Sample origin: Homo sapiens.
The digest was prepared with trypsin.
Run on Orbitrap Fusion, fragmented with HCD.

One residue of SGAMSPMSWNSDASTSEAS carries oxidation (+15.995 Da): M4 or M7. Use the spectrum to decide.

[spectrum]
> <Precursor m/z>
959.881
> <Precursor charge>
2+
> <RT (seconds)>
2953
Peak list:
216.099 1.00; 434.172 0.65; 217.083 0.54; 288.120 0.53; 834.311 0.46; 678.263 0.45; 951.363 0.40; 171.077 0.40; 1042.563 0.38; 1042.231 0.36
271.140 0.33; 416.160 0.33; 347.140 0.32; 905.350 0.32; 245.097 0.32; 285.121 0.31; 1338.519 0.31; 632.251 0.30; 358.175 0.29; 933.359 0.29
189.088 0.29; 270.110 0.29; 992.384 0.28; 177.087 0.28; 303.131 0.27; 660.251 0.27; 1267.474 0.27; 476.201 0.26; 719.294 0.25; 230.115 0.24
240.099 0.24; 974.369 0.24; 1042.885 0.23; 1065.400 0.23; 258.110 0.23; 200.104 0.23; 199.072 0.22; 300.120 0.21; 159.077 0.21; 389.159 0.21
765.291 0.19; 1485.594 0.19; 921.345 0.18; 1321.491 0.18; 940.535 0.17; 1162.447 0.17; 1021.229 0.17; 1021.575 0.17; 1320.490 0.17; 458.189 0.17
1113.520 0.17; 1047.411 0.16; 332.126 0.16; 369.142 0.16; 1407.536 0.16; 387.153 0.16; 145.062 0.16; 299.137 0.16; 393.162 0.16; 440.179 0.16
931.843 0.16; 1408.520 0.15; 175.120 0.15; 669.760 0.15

The site is M7: SGAMSPM(+15.99)SWNSDASTSEAS. What is seen for b4 at 347.140, b5 at 434.172 and y14 at 1485.594 fits M7 and does not fit M4.

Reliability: 0.99
Annotation: b2 (145.062); y2-18 (159.077); int. ST-18 (171.077); y2 (177.087); int. ST (189.088); int. SE-18 (199.072); b3 (216.099); int. SE (217.083); int. PM(+15.99) (245.097); y3-18 (288.120); int. SPM(+15.99) (332.126); b4 (347.140); y4 (393.162); b5-18 (416.160); b5 (434.172); y5-18 (476.201); int. PM(+15.99)SWN (632.251); b7-18 (660.251); b7 (678.263); b8 (765.291); b9-18 (933.359); b9 (951.363); b10-18 (1047.411); b12 (1267.474); b13-18 (1320.490); b13-17 (1321.491); b13 (1338.519); b14-18 (1407.536); b14-17 (1408.520); y14 (1485.594)